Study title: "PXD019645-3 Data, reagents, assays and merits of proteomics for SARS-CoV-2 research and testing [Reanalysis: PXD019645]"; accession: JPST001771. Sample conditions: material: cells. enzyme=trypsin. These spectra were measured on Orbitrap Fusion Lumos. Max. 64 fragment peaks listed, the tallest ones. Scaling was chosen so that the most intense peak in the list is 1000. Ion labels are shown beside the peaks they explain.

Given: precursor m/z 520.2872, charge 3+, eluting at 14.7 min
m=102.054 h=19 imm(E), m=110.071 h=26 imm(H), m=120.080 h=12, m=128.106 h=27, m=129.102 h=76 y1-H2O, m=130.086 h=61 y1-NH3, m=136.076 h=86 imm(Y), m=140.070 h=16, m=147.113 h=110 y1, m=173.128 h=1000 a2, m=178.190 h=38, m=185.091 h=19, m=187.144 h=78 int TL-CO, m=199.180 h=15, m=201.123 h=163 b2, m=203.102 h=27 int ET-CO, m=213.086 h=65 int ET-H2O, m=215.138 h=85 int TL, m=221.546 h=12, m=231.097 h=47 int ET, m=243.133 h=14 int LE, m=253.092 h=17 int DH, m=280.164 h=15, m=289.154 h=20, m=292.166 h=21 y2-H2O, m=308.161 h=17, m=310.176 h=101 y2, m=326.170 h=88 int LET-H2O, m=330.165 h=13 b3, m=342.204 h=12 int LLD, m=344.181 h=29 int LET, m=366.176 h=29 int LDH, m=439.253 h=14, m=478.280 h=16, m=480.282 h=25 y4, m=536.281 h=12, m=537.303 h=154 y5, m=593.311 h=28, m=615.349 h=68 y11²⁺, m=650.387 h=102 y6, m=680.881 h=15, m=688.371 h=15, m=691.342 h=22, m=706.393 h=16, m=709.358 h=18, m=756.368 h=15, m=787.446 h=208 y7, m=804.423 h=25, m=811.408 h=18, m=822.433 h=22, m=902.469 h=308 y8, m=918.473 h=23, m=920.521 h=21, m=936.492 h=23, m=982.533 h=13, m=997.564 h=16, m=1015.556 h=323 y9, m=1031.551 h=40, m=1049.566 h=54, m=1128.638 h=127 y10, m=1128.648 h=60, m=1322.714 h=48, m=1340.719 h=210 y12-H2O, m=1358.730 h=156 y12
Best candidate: SLETLLDHLGGLYK (confidence 0.99)
Modified residues: none; Elemental formula: C71H115N17O22; Matched intensity: 84%; Bond coverage: 11 of 13; Observed mass: 1557.840 Da